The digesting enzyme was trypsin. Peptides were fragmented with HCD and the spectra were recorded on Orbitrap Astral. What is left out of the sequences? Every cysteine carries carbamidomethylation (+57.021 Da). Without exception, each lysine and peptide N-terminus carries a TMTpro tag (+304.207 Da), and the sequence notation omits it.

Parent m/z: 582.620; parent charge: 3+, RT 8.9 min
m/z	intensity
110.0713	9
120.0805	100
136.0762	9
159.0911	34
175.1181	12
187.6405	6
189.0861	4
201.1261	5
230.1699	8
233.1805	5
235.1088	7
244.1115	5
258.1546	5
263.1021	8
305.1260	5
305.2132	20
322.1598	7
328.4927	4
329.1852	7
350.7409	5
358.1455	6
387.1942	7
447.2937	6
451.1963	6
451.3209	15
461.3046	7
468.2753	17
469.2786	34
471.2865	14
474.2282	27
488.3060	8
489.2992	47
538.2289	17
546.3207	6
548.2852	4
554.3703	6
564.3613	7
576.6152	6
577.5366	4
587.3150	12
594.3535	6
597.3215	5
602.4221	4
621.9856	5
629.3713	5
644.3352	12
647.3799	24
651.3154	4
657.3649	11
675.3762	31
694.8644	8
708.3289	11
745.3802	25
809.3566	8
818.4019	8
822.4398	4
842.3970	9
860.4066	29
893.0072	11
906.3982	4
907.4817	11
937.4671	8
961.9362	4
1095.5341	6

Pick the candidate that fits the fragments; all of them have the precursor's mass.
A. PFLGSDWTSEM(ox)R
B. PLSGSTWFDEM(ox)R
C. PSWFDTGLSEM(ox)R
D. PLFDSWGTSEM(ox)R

PSWFDTGLSEM(ox)R, choice C. Matches (b and y ions) = 4 for A, 3 for B, 11 for C and 4 for D.

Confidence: almost certain
Explained peaks: 120.0805 = imm(F) | 159.0911 = imm(W) | 175.1181 = y1 | 235.1088 = internal-FD-CO | 258.1546 = y2-CH4SO | 263.1021 = internal-FD | 305.1260 = y2-NH3 | 305.2132 = intact tag | 322.1598 = y2 | 387.1942 = y3-CH4SO | 451.1963 = y3 | 461.3046 = a2 | 471.2865 = b2-H2O | 474.2282 = y4-CH4SO | 489.2992 = b2 | 538.2289 = y4 | 576.6152 = p-H2O+++ | 587.3150 = y5-CH4SO | 644.3352 = y6-CH4SO | 647.3799 = a3 | 651.3154 = y5 | 657.3649 = b3-H2O | 675.3762 = b3 | 708.3289 = y6 | 745.3802 = y7-CH4SO | 822.4398 = b4 | 860.4066 = y8-CH4SO | 906.3982 = y8-H2O | 937.4671 = b5 | 1095.5341 = b7